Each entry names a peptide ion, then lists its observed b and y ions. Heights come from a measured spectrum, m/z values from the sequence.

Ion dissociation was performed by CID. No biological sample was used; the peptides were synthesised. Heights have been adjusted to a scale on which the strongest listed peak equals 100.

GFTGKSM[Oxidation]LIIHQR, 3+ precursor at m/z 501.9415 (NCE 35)
175.119 5 y1
205.097 6 b2
220.622 5 y3²⁺
277.164 6 y4²⁺
289.650 1 b6²⁺
303.178 9 y2
306.145 4 b3
333.706 2 y5²⁺
363.166 1 b4
390.248 2 y6²⁺
419.710 7 b8²⁺
440.236 31 y3
463.766 3 y7²⁺
476.252 7 b9²⁺
491.261 6 b5
507.282 2 y8²⁺
553.320 50 y4
571.329 5 y9²⁺
599.840 37 y10²⁺
601.324 5 b11²⁺
650.364 100 y11²⁺
665.353 3 b12²⁺
666.405 8 y5
725.329 4 b7
838.413 14 b8
951.497 4 b9

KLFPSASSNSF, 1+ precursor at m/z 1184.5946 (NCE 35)
454.193 1 y4
486.307 1 b4
541.225 3 y5
573.340 4 b5
612.262 2 y6
644.377 14 b6
699.294 1 y7
731.409 9 b7
796.347 100 y8
818.441 7 b8
932.484 17 b9
943.416 57 y9
1019.516 19 b10
1056.500 6 y10

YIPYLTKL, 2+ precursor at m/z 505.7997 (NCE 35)
260.197 1 y2
277.155 34 b2
367.726 50 y6²⁺
374.207 2 b3
440.252 10 b7²⁺
474.329 1 y4
650.355 1 b5
734.445 100 y6
751.403 3 b6
879.497 5 b7

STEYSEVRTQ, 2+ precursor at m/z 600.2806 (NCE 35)
189.087 5 b2
248.124 28 y2
318.130 18 b3
360.188 2 y6²⁺
404.225 100 y3
441.719 6 y7²⁺
476.722 4 b8²⁺
481.193 28 b4
503.294 74 y4
506.241 40 y8²⁺
527.246 54 b9²⁺
556.765 35 y9²⁺
568.225 67 b5
632.336 41 y5
697.268 26 b6
719.368 83 y6
796.336 33 b7
882.432 58 y7
952.437 60 b8
1011.474 17 y8
1053.485 47 b9

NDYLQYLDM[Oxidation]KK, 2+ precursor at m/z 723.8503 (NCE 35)
230.077 8 b2
393.140 80 b3
422.243 43 y3
506.225 18 b4
527.784 8 y8²⁺
537.270 32 y4
609.315 100 y9²⁺
634.283 18 b5
650.354 35 y5
666.829 27 y10²⁺
797.346 18 b6
813.417 75 y6
910.430 12 b7
941.476 50 y7
1025.457 25 b8
1054.560 50 y8
1172.493 2 b9
1217.623 8 y9
1300.588 5 b10

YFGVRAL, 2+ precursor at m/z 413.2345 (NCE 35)
311.139 42 b2
312.169 6 b5²⁺
359.240 4 y3
368.160 3 b3
458.309 2 y4
467.229 2 b4
515.330 100 y5
662.398 6 y6
694.367 1 b6

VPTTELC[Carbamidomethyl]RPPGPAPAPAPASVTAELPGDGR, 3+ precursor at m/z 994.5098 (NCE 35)
298.176 2 b3
347.167 2 y3
372.188 1 y7²⁺
399.224 2 b4
404.189 1 y4
479.245 1 b8²⁺
501.242 42 y5
507.764 2 y10²⁺
527.771 2 b9²⁺
528.266 10 b5
551.280 9 y11²⁺
576.298 4 b10²⁺
586.799 2 y12²⁺
604.808 3 b11²⁺
614.326 26 y6
635.325 24 y13²⁺
641.350 11 b6
653.335 7 b12²⁺
670.844 3 y14²⁺
688.853 18 b13²⁺
719.370 35 y15²⁺
737.380 9 b14²⁺
743.368 23 y7
772.898 59 b15²⁺
801.381 8 b7
803.415 58 y17²⁺
814.405 26 y8
821.424 7 b16²⁺
838.934 8 y18²⁺
856.943 58 b17²⁺
887.460 10 y19²⁺
905.469 7 b18²⁺
915.453 55 y9
915.971 23 y20²⁺
940.988 13 b19²⁺
957.482 64 b8
964.497 7 y21²⁺
984.504 10 b20²⁺
1013.024 100 y22²⁺
1014.521 35 y10
1034.038 10 b21²⁺
1054.535 5 b9
1084.562 11 b22²⁺
1091.074 47 y23²⁺
1101.553 22 y11
1120.081 6 b23²⁺
1151.588 5 b10
1171.089 84 y24²⁺
1172.591 32 y12
1184.602 25 b24²⁺
1208.609 13 b11
1227.632 64 y25²⁺
1241.144 42 b25²⁺
1269.643 65 y13
1289.670 3 b26²⁺
1292.153 33 y26²⁺
1305.662 1 b12
1340.680 7 y14
1342.677 26 y27²⁺
1375.695 30 b28²⁺
1376.699 58 b13
1393.201 46 y28²⁺
1404.205 2 b29²⁺
1437.733 48 y15
1441.727 3 y29²⁺
1508.770 3 y16
1544.789 34 b15
1605.823 14 y17
1712.879 9 b17
1830.934 2 y20